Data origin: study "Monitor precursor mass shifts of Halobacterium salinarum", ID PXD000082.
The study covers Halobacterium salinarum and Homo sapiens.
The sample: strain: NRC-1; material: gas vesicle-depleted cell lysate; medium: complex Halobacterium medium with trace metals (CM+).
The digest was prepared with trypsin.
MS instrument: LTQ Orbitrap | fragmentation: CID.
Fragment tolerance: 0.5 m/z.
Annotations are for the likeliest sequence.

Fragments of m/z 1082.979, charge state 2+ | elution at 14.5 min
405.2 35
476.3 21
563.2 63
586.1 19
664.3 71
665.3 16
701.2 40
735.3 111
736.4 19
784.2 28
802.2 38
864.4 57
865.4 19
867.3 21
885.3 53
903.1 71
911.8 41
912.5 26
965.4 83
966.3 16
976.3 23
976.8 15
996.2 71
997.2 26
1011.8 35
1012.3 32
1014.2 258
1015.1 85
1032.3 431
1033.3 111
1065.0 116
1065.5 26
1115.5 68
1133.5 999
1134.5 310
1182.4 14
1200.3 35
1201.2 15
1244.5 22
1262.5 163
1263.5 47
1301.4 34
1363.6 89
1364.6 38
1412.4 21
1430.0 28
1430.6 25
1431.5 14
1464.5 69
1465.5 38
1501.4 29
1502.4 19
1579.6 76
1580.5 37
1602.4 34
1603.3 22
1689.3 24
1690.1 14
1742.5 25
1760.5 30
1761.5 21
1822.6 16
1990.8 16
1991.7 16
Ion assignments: 405.2 is y3, 476.3 is y4, 563.2 is y5, 664.3 is y6, 665.3 is y6 isotope, 701.2 is b8, 735.3 is y7, 736.4 is y7 isotope, 784.2 is b9-18, 802.2 is b9, 864.4 is y8, 865.4 is y8 isotope, 885.3 is b10-18, 911.8 is y18^2+, 965.4 is y9, 966.3 is y9 isotope, 976.3 is y19^2+, 1011.8 is y20^2+, 1014.2 is b11-18, 1015.1 is b11-18 isotope, 1032.3 is b11, 1033.3 is b11 isotope, 1115.5 is y11-18, 1133.5 is y11, 1134.5 is y11 isotope, 1182.4 is b13-18, 1244.5 is y12-18, 1262.5 is y12, 1263.5 is y12 isotope, 1301.4 is b14, 1363.6 is y13, 1364.6 is y13 isotope, 1412.4 is b15-18, 1430.6 is b15, 1431.5 is b15 isotope, 1464.5 is y14, 1465.5 is y14 isotope, 1501.4 is b16, 1502.4 is b16 isotope, 1579.6 is y15, 1580.5 is y15 isotope, 1990.8 is b21, 1991.7 is b21 isotope
Candidates: {"AAAEGGEDTTEPATEATSATER": "very high"}
Modifications: none | Elemental formula: C85H137N25O41 | Calculated mass: 2163.9404 Da | Intensity explained: 85% | Measured neutral mass: 2163.943 Da | Residues the ladder does not order: G5-E7, P12-A13, T20-E21